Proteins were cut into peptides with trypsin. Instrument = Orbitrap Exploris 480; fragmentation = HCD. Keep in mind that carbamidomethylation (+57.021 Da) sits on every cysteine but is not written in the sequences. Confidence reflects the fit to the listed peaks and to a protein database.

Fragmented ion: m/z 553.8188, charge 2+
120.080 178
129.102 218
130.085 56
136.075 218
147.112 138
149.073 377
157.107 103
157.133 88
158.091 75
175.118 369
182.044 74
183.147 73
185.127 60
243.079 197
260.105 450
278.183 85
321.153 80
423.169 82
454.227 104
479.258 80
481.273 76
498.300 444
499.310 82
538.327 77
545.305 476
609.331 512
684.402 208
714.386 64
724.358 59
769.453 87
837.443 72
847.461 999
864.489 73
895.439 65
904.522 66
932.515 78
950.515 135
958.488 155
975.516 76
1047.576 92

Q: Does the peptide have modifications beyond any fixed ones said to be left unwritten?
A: Negative.

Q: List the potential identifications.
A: RLIDLGTYR (firm)

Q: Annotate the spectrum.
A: 136.075 imm. Y, 157.107 y1-18, 158.091 y1-17, 175.118 y1, 321.153 y2-17, 481.273 b4-17, 498.300 b4, 545.305 p-17(2+), 609.331 y5, 724.358 y6, 769.453 b7, 837.443 y7, 904.522 a8, 932.515 b8

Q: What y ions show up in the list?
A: y1, y5, y6 and y7.

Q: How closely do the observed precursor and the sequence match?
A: Theoretical m/z = 553.8195, thus error = -1.2 ppm.